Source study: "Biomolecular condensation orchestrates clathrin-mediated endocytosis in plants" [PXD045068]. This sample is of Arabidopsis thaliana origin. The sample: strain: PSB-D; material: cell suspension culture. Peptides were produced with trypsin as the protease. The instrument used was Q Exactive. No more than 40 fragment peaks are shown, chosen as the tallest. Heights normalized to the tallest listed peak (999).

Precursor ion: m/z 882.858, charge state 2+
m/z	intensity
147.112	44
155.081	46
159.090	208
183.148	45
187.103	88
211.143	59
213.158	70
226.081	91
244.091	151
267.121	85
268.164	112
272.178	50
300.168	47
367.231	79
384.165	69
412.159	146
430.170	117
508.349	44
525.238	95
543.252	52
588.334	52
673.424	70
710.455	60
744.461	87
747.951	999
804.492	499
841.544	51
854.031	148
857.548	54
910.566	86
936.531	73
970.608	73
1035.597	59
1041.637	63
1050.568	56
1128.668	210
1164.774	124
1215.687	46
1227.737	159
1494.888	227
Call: no peptide assigned